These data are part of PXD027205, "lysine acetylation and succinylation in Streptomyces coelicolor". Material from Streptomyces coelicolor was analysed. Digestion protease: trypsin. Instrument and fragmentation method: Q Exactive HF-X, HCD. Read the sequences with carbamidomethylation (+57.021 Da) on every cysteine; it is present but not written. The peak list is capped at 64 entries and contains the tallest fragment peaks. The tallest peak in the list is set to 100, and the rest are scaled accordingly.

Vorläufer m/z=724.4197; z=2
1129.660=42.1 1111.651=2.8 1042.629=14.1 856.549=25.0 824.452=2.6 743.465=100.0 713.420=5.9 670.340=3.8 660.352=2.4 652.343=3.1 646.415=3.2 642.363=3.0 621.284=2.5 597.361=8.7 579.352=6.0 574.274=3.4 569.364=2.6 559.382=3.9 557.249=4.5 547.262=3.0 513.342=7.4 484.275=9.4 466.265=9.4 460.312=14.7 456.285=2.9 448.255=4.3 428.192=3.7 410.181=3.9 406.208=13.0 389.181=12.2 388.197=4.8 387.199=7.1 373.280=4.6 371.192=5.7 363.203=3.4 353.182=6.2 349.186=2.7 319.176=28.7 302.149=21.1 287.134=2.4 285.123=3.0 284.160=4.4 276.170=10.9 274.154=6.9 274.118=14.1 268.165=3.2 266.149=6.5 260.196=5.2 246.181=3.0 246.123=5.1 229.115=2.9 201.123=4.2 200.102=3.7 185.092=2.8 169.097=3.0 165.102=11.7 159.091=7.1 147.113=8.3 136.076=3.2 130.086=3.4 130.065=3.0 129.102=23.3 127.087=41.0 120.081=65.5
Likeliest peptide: FK[+43.0058]SWLPSVSLLK (strong, 90%)
Monoisotopic mass: 1446.8235 Da
Error: +0.9 ppm
Bonds covered: 10 of 11
Organism: Streptomyces coelicolor
Residues whose order the peaks leave open: F1-K2
Marked peaks:
1129.660=42.1[y10] 1111.651=2.8[y10-H2O] 1042.629=14.1[y9] 856.549=25.0[y8] 824.452=2.6[n/a] 743.465=100.0[y7] 713.420=5.9[n/a] 670.340=3.8[n/a] 660.352=2.4[n/a] 652.343=3.1[n/a] 646.415=3.2[y6] 642.363=3.0[b11-H2O++] 621.284=2.5[n/a] 597.361=8.7[PSVSLL internal] 579.352=6.0[n/a] 574.274=3.4[b4-H2O] 569.364=2.6[n/a] 559.382=3.9[y5] 557.249=4.5[n/a] 547.262=3.0[n/a] 513.342=7.4[n/a] 484.275=9.4[PSVSL internal] 466.265=9.4[n/a] 460.312=14.7[y4] 456.285=2.9[n/a] 448.255=4.3[n/a] 428.192=3.7[n/a] 410.181=3.9[n/a] 406.208=13.0[b3] 389.181=12.2[b3-NH3] 388.197=4.8[b3-H2O] 387.199=7.1[SWL internal] 373.280=4.6[y3] 371.192=5.7[PSVS internal] 363.203=3.4[n/a] 353.182=6.2[n/a] 349.186=2.7[n/a] 319.176=28.7[b2] 302.149=21.1[b2-NH3] 287.134=2.4[n/a] 285.123=3.0[n/a] 284.160=4.4[PSV internal] 276.170=10.9[n/a] 274.154=6.9[n/a] 274.118=14.1[SW internal] 268.165=3.2[n/a] 266.149=6.5[PSV-H2O internal] 260.196=5.2[y2] 246.181=3.0[n/a] 246.123=5.1[SW-CO internal] 229.115=2.9[n/a] 201.123=4.2[SL internal] 200.102=3.7[n/a] 185.092=2.8[PS internal] 169.097=3.0[n/a] 165.102=11.7[n/a] 159.091=7.1[imm W] 147.113=8.3[y1] 136.076=3.2[n/a] 130.086=3.4[y1-NH3] 130.065=3.0[n/a] 129.102=23.3[y1-H2O] 127.087=41.0[n/a] 120.081=65.5[imm F]